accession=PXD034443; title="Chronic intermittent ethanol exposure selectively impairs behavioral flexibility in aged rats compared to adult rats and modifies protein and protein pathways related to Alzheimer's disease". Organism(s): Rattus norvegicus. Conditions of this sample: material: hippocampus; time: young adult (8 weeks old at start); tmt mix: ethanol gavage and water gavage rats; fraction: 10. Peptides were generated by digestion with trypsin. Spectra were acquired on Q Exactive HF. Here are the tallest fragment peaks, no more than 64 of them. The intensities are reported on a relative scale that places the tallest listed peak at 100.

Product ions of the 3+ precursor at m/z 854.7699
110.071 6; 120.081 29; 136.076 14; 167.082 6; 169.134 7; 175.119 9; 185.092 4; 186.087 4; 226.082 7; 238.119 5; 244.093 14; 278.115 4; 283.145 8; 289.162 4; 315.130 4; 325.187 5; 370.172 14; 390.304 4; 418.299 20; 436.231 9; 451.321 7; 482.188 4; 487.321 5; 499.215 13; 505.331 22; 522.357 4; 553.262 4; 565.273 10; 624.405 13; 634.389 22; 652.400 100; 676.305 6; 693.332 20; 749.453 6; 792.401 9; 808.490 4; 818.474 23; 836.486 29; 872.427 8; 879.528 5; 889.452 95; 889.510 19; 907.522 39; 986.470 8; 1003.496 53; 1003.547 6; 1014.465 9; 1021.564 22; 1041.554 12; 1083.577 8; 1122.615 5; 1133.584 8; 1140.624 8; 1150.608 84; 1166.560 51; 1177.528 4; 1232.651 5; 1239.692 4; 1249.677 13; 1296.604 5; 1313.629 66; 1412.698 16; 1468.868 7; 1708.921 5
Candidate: (+304.21)-ISFPSANEVFYNPVQEFNR
Confidence in the match: very high, 99%
Lower-ranked matches: none
Calculated monoisotopic mass: 2561.2875 Da
Precursor error: +0.1 ppm
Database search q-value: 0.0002
Residues the ladder does not order: none
Ions assigned: 175.119 y(1), 289.162 y(2), 436.231 y(3), 565.273 y(4), 693.332 y(5), 792.401 y(6), 889.452 y(7), 1003.496 y(8), 1166.560 y(9), 1313.629 y(10), 1412.698 y(11), 418.299 b(1), 505.331 b(2), 652.400 b(3), 749.453 b(4), 836.486 b(5), 907.522 b(6), 1021.564 b(7), 1150.608 b(8), 1249.677 b(9), 676.305 y(5)-NH3, 872.427 y(7)-NH3, 986.470 y(8)-NH3, 1296.604 y(10)-NH3, 487.321 b(2)-H2O, 634.389 b(3)-H2O, 818.474 b(5)-H2O, 889.510 b(6)-H2O, 1003.547 b(7)-H2O, 1133.584 b(8)-NH3, 1232.651 b(9)-NH3, 390.304 a(1), 624.405 a(3), 808.490 a(5), 879.528 a(6), 1122.615 a(8), 167.082 internal PS-H2O, 185.092 internal PS, 186.087 internal AN, 226.082 internal NE-H2O, 244.093 internal NE, 278.115 internal YN, 315.130 internal ANE, 325.187 internal PVQ, 370.172 internal PSAN, 499.215 internal PSANE, 120.081 immonium F, 136.076 immonium Y